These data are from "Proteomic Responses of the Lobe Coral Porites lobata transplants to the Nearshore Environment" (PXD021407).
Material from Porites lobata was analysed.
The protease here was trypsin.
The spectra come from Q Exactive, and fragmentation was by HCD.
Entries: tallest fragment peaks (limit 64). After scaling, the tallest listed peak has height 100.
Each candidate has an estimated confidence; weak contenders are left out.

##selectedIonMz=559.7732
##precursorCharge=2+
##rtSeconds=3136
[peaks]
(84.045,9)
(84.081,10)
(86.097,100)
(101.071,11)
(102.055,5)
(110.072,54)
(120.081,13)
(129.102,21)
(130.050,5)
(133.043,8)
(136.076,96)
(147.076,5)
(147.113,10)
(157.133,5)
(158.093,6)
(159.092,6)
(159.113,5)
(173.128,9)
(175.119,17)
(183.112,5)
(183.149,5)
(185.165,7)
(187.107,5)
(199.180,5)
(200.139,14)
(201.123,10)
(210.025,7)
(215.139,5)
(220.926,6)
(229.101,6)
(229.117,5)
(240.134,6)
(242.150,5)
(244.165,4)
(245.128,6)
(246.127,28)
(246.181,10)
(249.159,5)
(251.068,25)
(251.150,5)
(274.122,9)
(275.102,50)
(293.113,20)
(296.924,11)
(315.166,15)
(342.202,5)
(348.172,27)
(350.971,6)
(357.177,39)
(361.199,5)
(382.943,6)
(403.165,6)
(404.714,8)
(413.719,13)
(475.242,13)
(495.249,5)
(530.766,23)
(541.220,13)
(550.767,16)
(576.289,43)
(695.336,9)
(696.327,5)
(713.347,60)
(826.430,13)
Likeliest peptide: (ac)-SYLHTNWR
Reliability: high
PTMs: acetylation on the N-terminus | Monoisotopic mass: 1117.5305 Da | Share of listed intensity explained: 63% | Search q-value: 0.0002 | Source protein: Tetratricopeptide repeat protein 38 (PLOB_00037230, A0ABN8S7Y0) | Taxon: Porites lobata | Observed mass: 1117.532 Da
Peak assignments: [(86.097, "immonium L/I"), (102.055, "a1"), (110.072, "immonium H"), (130.050, "b1"), (136.076, "immonium Y"), (158.093, "y1-17"), (159.092, "immonium W"), (175.119, "y1"), (251.150, "internal-LH"), (275.102, "b2-18"), (293.113, "b2"), (348.172, "y5-18(2+)"), (357.177, "y5(2+)"), (361.199, "y2"), (404.714, "y6-18(2+)"), (413.719, "y6(2+)"), (475.242, "y3"), (495.249, "y7(2+)"), (550.767, "parent-18(2+)"), (576.289, "y4"), (695.336, "y5-18"), (696.327, "y5-17"), (713.347, "y5"), (826.430, "y6")]